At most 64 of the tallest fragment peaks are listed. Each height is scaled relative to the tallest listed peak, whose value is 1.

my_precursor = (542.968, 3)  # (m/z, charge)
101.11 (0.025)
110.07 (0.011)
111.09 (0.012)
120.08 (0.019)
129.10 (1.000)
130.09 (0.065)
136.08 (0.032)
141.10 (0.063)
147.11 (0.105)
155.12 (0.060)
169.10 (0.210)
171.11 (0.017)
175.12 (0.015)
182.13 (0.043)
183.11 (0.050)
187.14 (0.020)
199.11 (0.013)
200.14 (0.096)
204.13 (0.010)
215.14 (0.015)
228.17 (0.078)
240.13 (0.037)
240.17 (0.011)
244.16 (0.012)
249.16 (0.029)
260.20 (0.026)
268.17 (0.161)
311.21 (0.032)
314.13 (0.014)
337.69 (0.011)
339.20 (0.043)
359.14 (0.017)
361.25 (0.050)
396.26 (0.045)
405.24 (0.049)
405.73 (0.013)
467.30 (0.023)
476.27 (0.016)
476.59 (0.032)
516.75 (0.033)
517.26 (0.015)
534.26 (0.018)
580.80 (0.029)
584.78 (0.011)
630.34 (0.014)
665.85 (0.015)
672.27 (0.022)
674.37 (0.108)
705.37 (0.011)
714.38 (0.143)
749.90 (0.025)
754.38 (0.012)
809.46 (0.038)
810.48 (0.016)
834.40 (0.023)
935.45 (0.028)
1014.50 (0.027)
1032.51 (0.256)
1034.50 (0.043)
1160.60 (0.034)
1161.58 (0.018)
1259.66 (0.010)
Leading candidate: KAPAVKPTC[Carbamidomethyl]PTDTLK
Confidence: very strong, 99%
Elemental formula: C71H123N19O22S
Theoretical neutral mass: 1625.8811 Da
Cleavages seen: 13 of 14
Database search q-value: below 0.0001
Protein's organism: Arabidopsis thaliana
Order not shown by the fragments: P10-T11
Interpreted peaks:
147.11,y1
260.20,y2
361.25,y3
476.27,y4
674.37,y6
337.69,y6++
834.40,y7
935.45,y8
1032.51,y9
516.75,y9++
1160.60,y10
580.80,y10++
1259.66,y11
630.34,y11++
665.85,y12++
714.38,y13++
476.59,y13+++
749.90,y14++
200.14,b2
467.30,b5
129.10,y1-H2O
130.09,y1-NH3
1014.50,y9-H2O
705.37,y13-H2O++
182.13,b2-H2O
183.11,b2-NH3
101.11,a1
240.13,int(APA)
268.17,int(PAV)
314.13,int(PTD)
339.20,int(APAV)
359.14,int(PTC[Carbamidomethyl])
396.26,int(PAVK)
672.27,int(PTC[Carbamidomethyl]PTD)

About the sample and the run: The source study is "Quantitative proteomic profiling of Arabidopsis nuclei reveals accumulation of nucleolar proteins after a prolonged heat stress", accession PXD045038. The sample comes from Arabidopsis thaliana. The study asks how heat stress changes the nuclear proteome of Arabidopsis seedlings. Nuclei were isolated from 15-day-old Col-0 seedlings at 22 °C, after 37 °C for 4 h or 24 h, and after 24 h recovery at 22 °C, with three biological replicates each, and analysed by label-free quantification. Conditions of this sample: strain: Col-0; material: seedling nuclei; time: 15-day-old seedlings; medium: MS medium with 1% sucrose; extract: nuclear protein extract. The protein sample was treated with trypsin for digestion. The spectra were recorded on Q Exactive Plus.